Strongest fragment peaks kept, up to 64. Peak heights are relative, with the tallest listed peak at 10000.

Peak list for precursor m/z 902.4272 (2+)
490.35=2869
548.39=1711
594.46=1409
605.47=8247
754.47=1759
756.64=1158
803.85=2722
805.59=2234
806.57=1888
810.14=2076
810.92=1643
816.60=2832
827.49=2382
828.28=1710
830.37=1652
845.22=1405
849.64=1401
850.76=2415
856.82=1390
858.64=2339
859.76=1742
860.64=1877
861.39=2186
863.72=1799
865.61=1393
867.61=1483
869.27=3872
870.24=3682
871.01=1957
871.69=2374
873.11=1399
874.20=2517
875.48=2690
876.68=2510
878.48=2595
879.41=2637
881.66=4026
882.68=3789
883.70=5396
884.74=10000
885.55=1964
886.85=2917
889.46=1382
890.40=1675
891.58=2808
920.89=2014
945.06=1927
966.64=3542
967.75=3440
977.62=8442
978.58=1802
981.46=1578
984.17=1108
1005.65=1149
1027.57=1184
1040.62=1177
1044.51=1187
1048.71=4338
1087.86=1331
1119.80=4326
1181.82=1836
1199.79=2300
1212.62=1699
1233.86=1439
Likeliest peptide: VVVSDANAAGDSIGSGNDR
Conf.: 99%
Formula: C71H118N24O31
Theoretical neutral mass: 1802.8395 Da
Error: +0.2 ppm
Intensity explained: 35%
Precursor neutral mass: 1802.840 Da
Interpreted peaks:
b10 884.74
y10 977.62
y6 605.47
y11 1048.71
y12 1119.80
y17²⁺ 803.85
b9 827.49
b13 1199.79
y8 805.59
b10 13C 885.55
b13-H2O 1181.82
y10 13C 978.58
y5 548.39
b10-NH3 867.61
y13 1233.86
b8 756.64

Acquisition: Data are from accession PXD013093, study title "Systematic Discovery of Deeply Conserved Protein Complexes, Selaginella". The biological material was derived from Selaginella moellendorffii. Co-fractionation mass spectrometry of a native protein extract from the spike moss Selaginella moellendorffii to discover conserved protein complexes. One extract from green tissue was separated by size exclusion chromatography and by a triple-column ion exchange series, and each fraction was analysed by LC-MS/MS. Recorded for this sample: run type: fraction series; material: green tissue; extract: native protein extract, size exclusion chromatography; fraction: SEC fraction 04. Cleaved with trypsin. Instrument = Orbitrap Fusion Lumos. Fragment masses are of low resolution, good to about 0.5 m/z.